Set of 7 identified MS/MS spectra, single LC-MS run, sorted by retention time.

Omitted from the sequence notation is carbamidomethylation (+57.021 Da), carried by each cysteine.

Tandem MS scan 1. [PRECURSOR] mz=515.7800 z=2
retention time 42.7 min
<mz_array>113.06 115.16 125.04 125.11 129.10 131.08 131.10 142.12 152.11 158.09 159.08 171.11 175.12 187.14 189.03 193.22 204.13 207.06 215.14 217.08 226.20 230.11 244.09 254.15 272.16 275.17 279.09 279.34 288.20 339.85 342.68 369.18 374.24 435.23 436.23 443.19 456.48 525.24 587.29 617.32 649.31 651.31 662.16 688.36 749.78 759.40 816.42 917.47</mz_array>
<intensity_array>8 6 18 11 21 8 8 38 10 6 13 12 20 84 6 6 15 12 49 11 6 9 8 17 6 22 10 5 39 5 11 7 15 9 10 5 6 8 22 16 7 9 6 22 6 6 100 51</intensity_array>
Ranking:
1. ITGAANEVAGK | firm
Modifications: none; Elemental formula: C43H75N13O16; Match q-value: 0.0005; Source protein: Cyanobacterial aminoacyl-tRNA synthetase CAAD domain-containing protein (LOC112286070, A0A2K1K7R8); Stretches of unproven order: N6-E7, G10-K11
Peaks accounted for: 129.10 = y1-H2O; 131.08 = int(TG-CO); 159.08 = int(TG); 171.11 = int(VA); 187.14 = a2; 204.13 = y2; 215.14 = b2; 230.11 = int(TGA); 244.09 = int(NE); 254.15 = b3-H2O; 272.16 = b3; 275.17 = y3; 374.24 = y4; 617.32 = y6; 688.36 = y7; 759.40 = y8; 816.42 = y9; 917.47 = y10

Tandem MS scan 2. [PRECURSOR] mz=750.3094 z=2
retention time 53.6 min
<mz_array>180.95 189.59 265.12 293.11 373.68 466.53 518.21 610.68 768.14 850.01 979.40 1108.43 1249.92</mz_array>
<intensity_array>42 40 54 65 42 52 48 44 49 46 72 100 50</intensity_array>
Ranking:
1. EYVESGDNAEACR | good
Modifications: only the fixed ones; Elemental formula: C59H90N18O26S; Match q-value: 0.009; Source protein: MI domain-containing protein (LOC112278360, A0A2K1IAX4); Stretches of unproven order: E1-Y2, S5-R13
Peaks accounted for: 265.12 = a2; 293.11 = b2; 518.21 = y4-NH3; 979.40 = y9; 1108.43 = y10

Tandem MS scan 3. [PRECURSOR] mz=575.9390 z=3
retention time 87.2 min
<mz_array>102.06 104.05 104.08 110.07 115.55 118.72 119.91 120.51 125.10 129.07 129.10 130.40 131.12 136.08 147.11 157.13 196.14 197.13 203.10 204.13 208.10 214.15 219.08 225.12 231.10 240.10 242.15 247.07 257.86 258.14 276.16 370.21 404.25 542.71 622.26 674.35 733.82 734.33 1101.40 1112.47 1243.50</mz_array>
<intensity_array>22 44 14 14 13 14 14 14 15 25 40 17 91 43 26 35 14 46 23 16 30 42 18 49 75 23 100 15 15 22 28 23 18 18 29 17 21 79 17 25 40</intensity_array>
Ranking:
1. LQQIMDDADEYKEK | firm
Modifications: none; Elemental formula: C73H116N18O28S; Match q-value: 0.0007; Source protein: Clathrin light chain (LOC112284605, A0A2K1KB66); Stretches of unproven order: L1-Q2, D6-Y11
Peaks accounted for: 102.06 = E immonium; 104.05 = M immonium; 129.10 = y1-H2O; 136.08 = Y immonium; 147.11 = y1; 214.15 = a2; 225.12 = b2-NH3; 242.15 = b2; 247.07 = int(MD); 258.14 = y2-H2O; 276.16 = y2; 370.21 = b3; 404.25 = y3; 622.26 = y10++; 733.82 = y12-H2O++; 1112.47 = y9; 1243.50 = y10

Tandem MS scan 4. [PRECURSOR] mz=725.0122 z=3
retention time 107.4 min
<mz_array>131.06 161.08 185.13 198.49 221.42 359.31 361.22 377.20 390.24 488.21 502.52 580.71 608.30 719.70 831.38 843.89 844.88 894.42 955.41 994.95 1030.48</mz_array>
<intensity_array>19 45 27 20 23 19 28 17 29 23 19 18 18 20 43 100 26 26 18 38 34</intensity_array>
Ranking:
1. LANSTPMNELRDPEEDSVR | good
Modifications: none; Elemental formula: C88H145N27O35S; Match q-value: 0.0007; Source protein: Cytochrome b-c1 complex subunit Rieske, mitochondrial (LOC112276141, A0A2K1IIJ4); Stretches of unproven order: N3-S4, P6-E9, L10-D12, P13-D16, S17-R19
Peaks accounted for: 185.13 = b2; 361.22 = y3; 488.21 = int(MNEL); 608.30 = y10++; 831.38 = y7; 843.89 = y14++; 894.42 = y15++; 994.95 = y17++; 1030.48 = y18++

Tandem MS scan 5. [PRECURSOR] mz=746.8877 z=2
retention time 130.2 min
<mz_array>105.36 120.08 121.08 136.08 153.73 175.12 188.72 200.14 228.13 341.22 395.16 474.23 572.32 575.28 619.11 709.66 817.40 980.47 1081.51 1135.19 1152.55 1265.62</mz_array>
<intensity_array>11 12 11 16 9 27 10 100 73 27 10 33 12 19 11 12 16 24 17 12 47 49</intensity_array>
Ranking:
1. NIIATYELTPSDR | firm
Modifications: none; Elemental formula: C65H105N17O23; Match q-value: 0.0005; Source protein: Uncharacterized protein (LOC112277050, A0A7I4CL31); Stretches of unproven order: N1-I2, E7-L8, P10-D12
Peaks accounted for: 136.08 = Y immonium; 175.12 = y1; 200.14 = a2; 228.13 = b2; 341.22 = b3; 474.23 = y4; 575.28 = y5; 817.40 = y7; 980.47 = y8; 1081.51 = y9; 1152.55 = y10; 1265.62 = y11

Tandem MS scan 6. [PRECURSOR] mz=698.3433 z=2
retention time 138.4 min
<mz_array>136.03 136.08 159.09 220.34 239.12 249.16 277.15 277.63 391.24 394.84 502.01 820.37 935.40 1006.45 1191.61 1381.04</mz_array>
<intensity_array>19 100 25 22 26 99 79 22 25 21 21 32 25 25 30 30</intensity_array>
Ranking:
1. LYLADGSVEDWK | good
Modifications: none; Elemental formula: C64H94N14O21; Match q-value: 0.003; Source protein: Strictosidine synthase conserved region domain-containing protein (LOC112289917, A0A2K1L808); Stretches of unproven order: L1-Y2, G6-K12
Peaks accounted for: 136.08 = Y immonium; 159.09 = W immonium; 249.16 = a2; 277.15 = b2; 820.37 = y7; 935.40 = y8; 1006.45 = y9

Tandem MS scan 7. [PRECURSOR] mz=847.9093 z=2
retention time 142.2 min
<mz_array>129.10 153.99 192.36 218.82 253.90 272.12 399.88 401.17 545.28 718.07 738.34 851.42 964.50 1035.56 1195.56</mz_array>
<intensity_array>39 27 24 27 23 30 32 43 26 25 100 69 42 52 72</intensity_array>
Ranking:
1. VGDEVCALLGGGGYAEK | good
Modifications: only the fixed ones; Elemental formula: C72H115N19O26S; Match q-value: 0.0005; Source protein: Enoyl reductase (ER) domain-containing protein (LOC112289939, A9SWH3); Stretches of unproven order: V1-D3, G10-K17
Peaks accounted for: 129.10 = a2; 272.12 = b3; 401.17 = b4; 738.34 = y8; 851.42 = y9; 964.50 = y10; 1035.56 = y11; 1195.56 = y12

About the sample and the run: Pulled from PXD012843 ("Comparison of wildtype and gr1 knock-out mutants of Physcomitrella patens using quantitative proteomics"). The sample is from Physcomitrium patens. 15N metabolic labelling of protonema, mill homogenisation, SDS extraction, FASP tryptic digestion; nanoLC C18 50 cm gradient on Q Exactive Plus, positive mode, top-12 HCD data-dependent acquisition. Sample details: material: protonema; treatment: high light; time: 1 h; mixed genotypes: wild type background (plastid roGFP2 sensor line) and gr1 knockout. The enzyme used for digestion was trypsin. Tandem mass spectra were obtained by HCD.